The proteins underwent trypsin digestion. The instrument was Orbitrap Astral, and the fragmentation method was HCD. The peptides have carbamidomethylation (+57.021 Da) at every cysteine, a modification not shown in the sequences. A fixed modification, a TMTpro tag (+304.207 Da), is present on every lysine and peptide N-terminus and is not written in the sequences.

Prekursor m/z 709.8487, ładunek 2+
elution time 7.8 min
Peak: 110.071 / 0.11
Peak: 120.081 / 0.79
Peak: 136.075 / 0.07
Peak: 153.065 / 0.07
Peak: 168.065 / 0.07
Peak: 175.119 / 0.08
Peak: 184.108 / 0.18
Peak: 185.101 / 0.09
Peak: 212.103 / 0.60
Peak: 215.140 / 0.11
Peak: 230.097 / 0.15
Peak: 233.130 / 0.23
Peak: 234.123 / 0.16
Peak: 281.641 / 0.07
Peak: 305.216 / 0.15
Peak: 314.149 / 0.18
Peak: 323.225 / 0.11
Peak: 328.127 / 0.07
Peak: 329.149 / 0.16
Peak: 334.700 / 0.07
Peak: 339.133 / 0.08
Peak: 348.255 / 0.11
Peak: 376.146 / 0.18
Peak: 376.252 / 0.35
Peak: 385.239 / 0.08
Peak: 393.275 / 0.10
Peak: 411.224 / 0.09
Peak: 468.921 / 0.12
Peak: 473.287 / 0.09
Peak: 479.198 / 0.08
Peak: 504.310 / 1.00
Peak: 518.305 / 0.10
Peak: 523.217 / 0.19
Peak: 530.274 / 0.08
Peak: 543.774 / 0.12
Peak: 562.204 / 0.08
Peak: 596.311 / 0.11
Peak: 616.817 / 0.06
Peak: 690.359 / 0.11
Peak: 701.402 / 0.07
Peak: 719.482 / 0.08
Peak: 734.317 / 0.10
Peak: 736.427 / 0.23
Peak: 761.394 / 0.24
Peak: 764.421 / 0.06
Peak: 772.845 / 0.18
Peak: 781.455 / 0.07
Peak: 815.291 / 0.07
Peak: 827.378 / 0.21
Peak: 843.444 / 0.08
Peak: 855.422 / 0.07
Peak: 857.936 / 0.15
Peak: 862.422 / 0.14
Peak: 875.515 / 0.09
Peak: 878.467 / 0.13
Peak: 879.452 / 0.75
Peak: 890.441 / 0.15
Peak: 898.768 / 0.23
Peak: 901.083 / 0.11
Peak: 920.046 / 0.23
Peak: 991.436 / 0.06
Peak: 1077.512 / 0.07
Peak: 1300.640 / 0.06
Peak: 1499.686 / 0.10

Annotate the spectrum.
ion	m/z
y2	329.149
b1	376.252
b2	504.310
b4	764.421
b5	879.452
y4-NH3	523.217
b5-NH3	862.422
a1	348.255
a4	736.427
internal-PYDPNF	734.317
Imm-F	120.081
Imm-Y	136.075
tag ion	305.216

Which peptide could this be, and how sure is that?
AQPYDPNFY
Assignment confidence: confident
Other contenders: nothing close

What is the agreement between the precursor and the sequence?
Theoretical m/z = 709.8492, thus error = -0.7 ppm.

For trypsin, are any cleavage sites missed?
Count: 0.